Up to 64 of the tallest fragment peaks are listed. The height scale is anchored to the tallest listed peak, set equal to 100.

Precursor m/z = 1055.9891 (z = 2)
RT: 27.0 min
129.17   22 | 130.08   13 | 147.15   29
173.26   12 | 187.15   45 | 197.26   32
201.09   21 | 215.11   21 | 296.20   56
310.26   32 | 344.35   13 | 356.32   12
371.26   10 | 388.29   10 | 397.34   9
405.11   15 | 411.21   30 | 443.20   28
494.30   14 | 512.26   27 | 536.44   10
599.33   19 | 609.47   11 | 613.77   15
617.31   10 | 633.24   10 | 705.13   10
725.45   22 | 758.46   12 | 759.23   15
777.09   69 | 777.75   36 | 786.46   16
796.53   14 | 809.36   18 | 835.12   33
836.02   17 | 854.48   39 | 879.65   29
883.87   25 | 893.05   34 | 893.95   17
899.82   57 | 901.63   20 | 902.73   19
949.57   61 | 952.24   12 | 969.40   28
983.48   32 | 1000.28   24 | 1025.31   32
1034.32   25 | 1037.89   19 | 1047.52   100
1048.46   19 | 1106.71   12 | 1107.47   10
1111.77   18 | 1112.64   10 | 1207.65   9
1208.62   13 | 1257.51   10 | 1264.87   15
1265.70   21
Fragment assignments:
899.82	y15 2+
296.20	b3-H2O
187.15	a2
854.48	y7
777.75	y13 2+
835.12	y14 2+
310.26	y2
411.21	y3
147.15	y1
969.40	y8
443.20	b4
512.26	y4
129.17	y1-H2O
215.11	b2
599.33	y5
494.30	y4-H2O
1257.51	b11
1207.65	y10
First choice: ITVEDC(cam)EGTHDRVSTTYK
Confidence: very high
Molecular formula: C87H139N25O34S
Theoretical neutral mass: 2109.9637 Da
Mass error: -0.0 ppm
Observed mass: 2109.964 Da
Order taken from the database: I1-T2, C6-G8, T9-H10, R12-V13

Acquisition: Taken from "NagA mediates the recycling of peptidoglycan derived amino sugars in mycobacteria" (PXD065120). Taxon: Mycolicibacterium smegmatis. Sample conditions: material: whole cells; medium: Middlebrook 7H9; time: mid-exponential phase (OD600 0.8); genotype: wild type. Protein digestion was performed with trypsin. Instrument = Orbitrap Fusion. The fragment scans are low resolution (about ±0.5 m/z).